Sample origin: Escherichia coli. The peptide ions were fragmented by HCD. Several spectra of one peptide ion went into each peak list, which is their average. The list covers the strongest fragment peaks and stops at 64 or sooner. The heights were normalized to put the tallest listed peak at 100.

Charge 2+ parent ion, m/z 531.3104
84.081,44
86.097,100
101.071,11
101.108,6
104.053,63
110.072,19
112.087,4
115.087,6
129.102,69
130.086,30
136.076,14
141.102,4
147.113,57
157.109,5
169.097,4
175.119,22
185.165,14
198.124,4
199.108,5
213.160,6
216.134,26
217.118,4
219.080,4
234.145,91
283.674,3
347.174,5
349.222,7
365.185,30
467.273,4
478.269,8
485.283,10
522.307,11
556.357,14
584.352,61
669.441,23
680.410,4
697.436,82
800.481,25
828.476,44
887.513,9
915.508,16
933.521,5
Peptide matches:
1. RAVASVLMSK | confident, 99%
Modifications: none
Explained intensity: 90%
Bond coverage: 5 of 9
Residues whose order the peaks leave open: R1-S5
Peaks accounted for: y1 (147.113) | y2 (234.145) | y3 (365.185) | y4 (478.269) | b5 (485.283) | b6 (584.352) | b7 (697.436) | b7++ (349.222) | b8 (828.476) | b9 (915.508) | y1-H2O (129.102) | y1-NH3 (130.086) | y2-H2O (216.134) | y2-NH3 (217.118) | y3-H2O (347.174) | b5-H2O (467.273) | b6-H2O++ (283.674) | b7-NH3 (680.410) | a6 (556.357) | a7 (669.441) | a8 (800.481) | a9 (887.513) | p-H2O++ (522.307) | int(VL-CO) (185.165) | int(VL) (213.160) | int(MS) (219.080) | imm(K-NH3) (84.081) | imm(L/I) (86.097) | imm(K) (101.108) | imm(M) (104.053) | imm(R-NH3) (112.087)